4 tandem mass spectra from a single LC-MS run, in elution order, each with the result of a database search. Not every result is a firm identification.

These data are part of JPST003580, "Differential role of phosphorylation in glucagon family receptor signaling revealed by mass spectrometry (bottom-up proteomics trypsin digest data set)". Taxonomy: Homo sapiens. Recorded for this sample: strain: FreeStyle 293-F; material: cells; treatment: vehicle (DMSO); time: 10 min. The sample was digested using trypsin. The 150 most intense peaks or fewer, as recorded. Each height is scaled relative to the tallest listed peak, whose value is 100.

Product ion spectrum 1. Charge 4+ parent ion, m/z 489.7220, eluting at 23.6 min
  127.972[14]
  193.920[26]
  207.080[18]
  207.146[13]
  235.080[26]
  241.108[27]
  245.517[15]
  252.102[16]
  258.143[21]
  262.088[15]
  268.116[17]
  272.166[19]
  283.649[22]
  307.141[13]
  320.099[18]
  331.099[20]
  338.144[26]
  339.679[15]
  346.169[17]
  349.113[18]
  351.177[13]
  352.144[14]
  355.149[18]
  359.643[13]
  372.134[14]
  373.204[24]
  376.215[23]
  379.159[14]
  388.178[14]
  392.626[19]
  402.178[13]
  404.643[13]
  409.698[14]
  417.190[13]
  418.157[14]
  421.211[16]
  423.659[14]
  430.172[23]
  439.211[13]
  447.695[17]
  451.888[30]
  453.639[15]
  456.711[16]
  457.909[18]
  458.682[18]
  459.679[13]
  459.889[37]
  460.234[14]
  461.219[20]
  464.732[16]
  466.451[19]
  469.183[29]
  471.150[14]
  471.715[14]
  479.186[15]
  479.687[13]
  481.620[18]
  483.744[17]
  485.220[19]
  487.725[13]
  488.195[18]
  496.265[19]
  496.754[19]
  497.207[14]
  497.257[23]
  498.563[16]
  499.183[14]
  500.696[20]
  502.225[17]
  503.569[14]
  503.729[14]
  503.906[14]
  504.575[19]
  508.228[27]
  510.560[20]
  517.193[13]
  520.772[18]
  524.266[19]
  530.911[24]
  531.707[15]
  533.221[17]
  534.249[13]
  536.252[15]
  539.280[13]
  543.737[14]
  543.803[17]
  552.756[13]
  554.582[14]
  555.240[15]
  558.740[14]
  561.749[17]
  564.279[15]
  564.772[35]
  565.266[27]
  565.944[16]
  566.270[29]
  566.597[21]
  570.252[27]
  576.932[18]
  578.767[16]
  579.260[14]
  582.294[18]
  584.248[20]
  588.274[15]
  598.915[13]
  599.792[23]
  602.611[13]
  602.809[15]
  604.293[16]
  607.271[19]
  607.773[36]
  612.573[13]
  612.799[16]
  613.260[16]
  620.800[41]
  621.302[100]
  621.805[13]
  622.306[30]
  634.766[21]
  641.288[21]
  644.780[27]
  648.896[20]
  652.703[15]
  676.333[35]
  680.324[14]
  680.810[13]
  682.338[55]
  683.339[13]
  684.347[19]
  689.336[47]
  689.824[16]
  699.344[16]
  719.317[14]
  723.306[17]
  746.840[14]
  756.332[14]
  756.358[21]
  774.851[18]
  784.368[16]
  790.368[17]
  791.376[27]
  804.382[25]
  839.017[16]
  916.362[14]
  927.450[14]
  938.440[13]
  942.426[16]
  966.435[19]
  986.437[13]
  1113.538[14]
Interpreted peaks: 376.215 y3 +TQK, 539.280 y4 +Y, 676.333 y5 +H, 790.368 y6 +N, 620.800 y10^2+, 689.336 y11^2+ +H, 459.889 y11^3+, 503.569 y12^3+ +M, 804.382 y13^2+ +V, 349.113 b3 +TC(+57.02)S, 916.362 b8, 458.682 b8^2+, 258.143 y2-NH3, 680.324 y11-H2O^2+, 680.810 y11-NH3^2+, 331.099 b3-H2O, 430.172 b4-H2O, 485.220 prec-H2O^4+, 503.906 y12^3+ 13C
First choice: TC(+57.02)SVMHEALHNHYTQK
Reliability: 99%
Observed mass: 1954.859 Da; Peptide ends: one end was not made by the enzyme

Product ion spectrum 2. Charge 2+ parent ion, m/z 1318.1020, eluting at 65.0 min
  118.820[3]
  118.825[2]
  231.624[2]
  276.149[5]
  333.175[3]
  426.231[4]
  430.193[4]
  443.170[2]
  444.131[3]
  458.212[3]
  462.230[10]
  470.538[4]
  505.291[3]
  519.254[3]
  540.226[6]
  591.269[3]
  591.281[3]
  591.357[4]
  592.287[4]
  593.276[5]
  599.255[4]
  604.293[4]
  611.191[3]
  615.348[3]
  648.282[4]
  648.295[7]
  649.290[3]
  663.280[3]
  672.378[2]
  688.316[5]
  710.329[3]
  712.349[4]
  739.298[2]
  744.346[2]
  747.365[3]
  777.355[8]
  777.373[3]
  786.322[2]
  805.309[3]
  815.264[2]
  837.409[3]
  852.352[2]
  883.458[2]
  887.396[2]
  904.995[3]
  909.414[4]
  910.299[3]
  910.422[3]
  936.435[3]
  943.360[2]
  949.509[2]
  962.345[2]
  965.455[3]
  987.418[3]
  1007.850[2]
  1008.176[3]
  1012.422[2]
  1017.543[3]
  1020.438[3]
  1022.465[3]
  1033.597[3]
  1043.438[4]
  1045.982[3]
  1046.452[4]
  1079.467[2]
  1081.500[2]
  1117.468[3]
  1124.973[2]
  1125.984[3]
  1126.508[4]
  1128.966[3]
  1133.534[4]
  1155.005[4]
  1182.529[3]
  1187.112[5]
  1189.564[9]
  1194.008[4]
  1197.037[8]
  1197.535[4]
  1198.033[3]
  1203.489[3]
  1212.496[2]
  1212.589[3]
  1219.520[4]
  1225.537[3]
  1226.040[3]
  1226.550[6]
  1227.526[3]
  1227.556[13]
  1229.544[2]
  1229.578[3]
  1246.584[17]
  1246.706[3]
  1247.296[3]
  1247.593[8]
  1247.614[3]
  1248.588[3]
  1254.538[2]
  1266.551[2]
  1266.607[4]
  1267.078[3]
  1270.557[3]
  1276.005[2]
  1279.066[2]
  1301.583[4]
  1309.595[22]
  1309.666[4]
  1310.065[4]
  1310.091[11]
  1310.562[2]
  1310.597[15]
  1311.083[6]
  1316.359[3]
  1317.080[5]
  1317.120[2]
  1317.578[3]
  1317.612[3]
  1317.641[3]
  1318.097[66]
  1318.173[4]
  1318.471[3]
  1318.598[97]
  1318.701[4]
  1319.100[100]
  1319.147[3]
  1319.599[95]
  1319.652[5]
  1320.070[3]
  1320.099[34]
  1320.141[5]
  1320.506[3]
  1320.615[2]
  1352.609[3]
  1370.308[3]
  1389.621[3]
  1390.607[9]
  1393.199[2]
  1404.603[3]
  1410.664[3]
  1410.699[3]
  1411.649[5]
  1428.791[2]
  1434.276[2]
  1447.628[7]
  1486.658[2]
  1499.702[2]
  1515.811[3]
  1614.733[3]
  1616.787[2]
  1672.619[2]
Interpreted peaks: 276.149 y2 +EK, 462.230 y3 +W, 591.281 y4 +E, 777.373 y6 +SV, 1189.564 y10, 1352.609 y11 +Y, 1499.702 y12 +F, 1045.982 y17^2+, 852.352 b7, 965.455 b8 +I, 1079.467 b9 +N, 426.231 b4-H2O, 1266.551 b11-NH3, 1309.595 prec-NH3^2+, 1318.097 prec^2+, 1310.091 prec-NH3^2+ 13C, 1310.597 prec-NH3^2+ 13C2, 1318.598 prec^2+ 13C, 1319.100 prec^2+ 13C2, 1319.599 prec^2+ 13C3
First choice: (+57.02)-SVSLTC(+57.02)M(+15.99)INGFYPSDISVEWEK
Reliability: 40%
Observed mass: 2634.189 Da

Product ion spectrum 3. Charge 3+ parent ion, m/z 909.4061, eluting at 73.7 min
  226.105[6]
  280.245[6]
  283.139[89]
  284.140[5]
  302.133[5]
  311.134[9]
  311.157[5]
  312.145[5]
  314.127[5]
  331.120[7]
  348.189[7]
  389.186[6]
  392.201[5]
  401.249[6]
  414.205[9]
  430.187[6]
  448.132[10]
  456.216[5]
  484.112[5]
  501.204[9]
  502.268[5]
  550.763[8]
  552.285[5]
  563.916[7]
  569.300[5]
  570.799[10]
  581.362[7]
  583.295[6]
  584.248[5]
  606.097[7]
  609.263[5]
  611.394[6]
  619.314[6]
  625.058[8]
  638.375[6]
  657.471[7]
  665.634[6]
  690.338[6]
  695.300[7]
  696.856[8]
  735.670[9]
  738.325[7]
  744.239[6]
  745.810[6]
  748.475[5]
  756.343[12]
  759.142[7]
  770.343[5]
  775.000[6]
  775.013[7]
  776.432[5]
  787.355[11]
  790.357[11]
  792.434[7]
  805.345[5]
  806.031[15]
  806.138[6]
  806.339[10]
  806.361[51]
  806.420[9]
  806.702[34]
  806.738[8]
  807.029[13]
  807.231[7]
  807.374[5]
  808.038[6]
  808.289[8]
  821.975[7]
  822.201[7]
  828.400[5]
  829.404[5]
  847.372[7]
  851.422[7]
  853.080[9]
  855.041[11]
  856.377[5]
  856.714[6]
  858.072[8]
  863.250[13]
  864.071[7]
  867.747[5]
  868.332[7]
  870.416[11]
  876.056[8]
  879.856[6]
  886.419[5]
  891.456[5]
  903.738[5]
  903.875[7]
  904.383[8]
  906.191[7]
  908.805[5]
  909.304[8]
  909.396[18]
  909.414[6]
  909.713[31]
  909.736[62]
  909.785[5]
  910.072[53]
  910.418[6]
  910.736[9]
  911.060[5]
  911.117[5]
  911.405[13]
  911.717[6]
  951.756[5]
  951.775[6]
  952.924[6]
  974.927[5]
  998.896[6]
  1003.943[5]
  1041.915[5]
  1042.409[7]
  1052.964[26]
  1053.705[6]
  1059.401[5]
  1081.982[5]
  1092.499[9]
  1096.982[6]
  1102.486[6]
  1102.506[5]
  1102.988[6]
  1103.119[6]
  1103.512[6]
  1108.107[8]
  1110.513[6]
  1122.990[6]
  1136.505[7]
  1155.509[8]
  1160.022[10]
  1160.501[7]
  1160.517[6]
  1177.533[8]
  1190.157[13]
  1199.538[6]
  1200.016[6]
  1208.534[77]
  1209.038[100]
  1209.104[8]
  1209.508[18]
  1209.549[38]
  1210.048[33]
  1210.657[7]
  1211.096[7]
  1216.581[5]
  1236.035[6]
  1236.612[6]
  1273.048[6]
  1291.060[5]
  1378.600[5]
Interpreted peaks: none made
First choice: no confident match
Observed mass: 2725.196 Da

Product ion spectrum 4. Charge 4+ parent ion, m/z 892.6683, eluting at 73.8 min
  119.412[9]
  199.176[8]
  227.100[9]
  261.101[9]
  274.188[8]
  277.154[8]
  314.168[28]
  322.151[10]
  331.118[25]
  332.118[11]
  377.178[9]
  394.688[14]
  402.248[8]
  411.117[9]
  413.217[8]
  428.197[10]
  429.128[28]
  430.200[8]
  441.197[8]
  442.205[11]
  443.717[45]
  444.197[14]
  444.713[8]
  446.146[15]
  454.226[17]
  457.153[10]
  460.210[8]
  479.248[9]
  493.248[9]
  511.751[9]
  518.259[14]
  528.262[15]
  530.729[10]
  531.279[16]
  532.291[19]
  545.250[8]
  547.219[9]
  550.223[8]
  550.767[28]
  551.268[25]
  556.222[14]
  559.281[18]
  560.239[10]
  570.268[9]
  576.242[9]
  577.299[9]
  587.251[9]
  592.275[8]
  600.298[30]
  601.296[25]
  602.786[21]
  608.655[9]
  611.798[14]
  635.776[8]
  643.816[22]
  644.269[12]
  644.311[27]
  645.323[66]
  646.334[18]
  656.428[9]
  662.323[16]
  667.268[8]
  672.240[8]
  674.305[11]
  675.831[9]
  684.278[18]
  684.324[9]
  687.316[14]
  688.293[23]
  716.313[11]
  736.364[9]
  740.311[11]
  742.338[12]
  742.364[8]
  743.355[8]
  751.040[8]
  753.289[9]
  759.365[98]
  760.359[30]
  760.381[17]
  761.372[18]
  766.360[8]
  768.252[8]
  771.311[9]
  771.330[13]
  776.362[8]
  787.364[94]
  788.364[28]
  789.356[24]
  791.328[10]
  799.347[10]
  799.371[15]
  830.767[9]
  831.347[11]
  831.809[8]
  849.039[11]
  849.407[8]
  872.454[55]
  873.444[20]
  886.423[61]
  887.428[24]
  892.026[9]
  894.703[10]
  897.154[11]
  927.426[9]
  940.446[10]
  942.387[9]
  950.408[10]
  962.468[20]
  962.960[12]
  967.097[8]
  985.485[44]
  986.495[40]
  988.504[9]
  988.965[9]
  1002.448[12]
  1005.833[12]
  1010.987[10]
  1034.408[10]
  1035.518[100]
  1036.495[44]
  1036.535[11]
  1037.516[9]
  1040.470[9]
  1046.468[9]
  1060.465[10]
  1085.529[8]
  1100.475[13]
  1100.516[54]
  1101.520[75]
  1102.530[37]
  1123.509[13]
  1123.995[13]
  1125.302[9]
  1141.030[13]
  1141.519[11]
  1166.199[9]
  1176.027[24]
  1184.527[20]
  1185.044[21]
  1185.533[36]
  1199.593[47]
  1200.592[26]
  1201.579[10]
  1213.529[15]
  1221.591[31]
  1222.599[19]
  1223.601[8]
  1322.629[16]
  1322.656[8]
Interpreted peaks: 274.188 y2 +VR, 402.248 y3 +Q, 531.279 y4 +E, 645.323 y5 +N, 759.365 y6 +N, 872.454 y7 +I, 1035.518 y8 +Y, 518.259 y8^2+, 1221.591 y9 +W, 1322.629 y10 +T, 799.371 y12^2+ +QF, 1141.030 y18^2+, 1184.527 y19^2+ +S, 528.262 b5, 688.293 b6 +C(+57.02), 787.364 b7 +V, 886.423 b8 +V, 985.485 b9 +V, 1100.516 b10 +D, 1199.593 b11 +V, 314.168 y5-H2O^2+, 742.338 y6-NH3, 602.786 y9-NH3^2+, 1010.987 y16-NH3^2+, 1176.027 y19-NH3^2+, 227.100 int(PE), 277.154 int(YI), 377.178 int(QFT), 446.146 int(SQDD), 454.226 int(PEVQ), 457.153 int(DDPE), 601.296 int(PEVQF), 788.364 b7 13C, 887.428 b8 13C, 986.495 b9 13C, 1101.520 b10 13C, 1102.530 b10 13C2, 1200.592 b11 13C, 1222.599 y9 13C, 1223.601 y9 13C2
First choice: TPEVTC(+57.02)VVVDVSQDDPEVQFTWYINNEQVR isolated at M+1
Reliability: 85%
Observed mass: 3566.644 Da (M+1 peak)